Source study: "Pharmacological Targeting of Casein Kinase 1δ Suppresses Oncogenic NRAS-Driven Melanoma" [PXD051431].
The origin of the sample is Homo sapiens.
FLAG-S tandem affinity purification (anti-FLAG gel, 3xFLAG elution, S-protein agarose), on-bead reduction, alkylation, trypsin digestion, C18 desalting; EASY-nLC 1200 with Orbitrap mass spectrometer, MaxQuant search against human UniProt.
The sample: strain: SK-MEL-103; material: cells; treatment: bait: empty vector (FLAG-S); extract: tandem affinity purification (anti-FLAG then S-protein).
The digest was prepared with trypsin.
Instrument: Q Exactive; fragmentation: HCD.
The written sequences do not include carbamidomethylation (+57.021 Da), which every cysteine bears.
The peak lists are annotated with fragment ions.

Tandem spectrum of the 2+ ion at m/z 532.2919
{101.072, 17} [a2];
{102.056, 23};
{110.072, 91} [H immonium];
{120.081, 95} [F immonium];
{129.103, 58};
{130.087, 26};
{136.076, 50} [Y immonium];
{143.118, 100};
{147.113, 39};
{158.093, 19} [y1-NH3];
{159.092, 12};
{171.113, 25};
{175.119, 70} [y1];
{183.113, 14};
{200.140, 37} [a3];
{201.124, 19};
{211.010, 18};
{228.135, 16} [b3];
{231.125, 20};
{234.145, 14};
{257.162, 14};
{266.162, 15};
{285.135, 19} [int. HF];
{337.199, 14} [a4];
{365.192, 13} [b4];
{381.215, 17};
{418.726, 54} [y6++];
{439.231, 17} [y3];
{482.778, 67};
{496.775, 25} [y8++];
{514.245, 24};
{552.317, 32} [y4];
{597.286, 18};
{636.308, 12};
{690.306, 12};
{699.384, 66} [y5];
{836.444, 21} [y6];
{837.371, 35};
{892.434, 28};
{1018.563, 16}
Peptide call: AGVHFIYTR
Confidence: secure, 99%
Backbone bonds with an ion: 6 of 8
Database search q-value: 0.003
Taxon: Homo sapiens
Precursor neutral mass: 1062.569 Da
Peptide ends: one end was not made by the enzyme